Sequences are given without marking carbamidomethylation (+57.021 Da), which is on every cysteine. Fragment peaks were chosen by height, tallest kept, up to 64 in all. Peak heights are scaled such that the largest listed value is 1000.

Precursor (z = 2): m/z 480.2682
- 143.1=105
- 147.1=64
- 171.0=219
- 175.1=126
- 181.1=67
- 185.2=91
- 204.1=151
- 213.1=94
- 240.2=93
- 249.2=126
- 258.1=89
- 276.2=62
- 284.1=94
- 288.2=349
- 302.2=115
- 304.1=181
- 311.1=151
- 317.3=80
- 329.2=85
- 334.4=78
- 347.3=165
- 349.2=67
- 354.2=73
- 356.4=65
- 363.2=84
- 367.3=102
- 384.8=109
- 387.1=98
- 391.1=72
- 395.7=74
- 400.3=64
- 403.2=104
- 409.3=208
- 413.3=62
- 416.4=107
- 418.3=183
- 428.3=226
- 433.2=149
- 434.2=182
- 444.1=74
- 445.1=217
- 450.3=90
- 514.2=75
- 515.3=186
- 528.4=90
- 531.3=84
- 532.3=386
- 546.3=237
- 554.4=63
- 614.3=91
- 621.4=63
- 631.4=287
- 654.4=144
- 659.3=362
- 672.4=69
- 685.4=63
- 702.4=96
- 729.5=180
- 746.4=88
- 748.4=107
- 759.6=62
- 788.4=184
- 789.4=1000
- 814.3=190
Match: VASAVEDLR
Match probability: 90%
PTMs: none | Chemical formula: C40H70N12O15 | Backbone bonds with an ion: 7 of 8 | Measured neutral mass: 958.522 Da | Order taken from the database: V1-A2
Identified fragments: {"y1 +R": 175.1, "y2 +L": 288.2, "y3 +D": 403.2, "y4 +E": 532.3, "y5 +V": 631.4, "y6 +A": 702.4, "y7 +S": 789.4, "b2 +VA": 171.0, "b3 +S": 258.1, "b4 +A": 329.2, "b5 +V": 428.3, "b7 +ED": 672.4, "y4-H2O": 514.2, "y5-NH3": 614.3, "y6-NH3": 685.4, "b3-H2O": 240.2, "b4-H2O": 311.1, "a2": 143.1, "a5": 400.3}

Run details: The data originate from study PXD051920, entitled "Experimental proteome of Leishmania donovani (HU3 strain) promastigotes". Sampled organism(s): Leishmania donovani. The sample: strain: HU3; material: promastigote cells; time: mid-logarithmic growth phase; medium: RPMI with 10% fetal bovine serum and hemin. Digestion: trypsin. Source instrument: LTQ Orbitrap Velos. Fragments were measured at unit resolution, so match them within 0.5 m/z.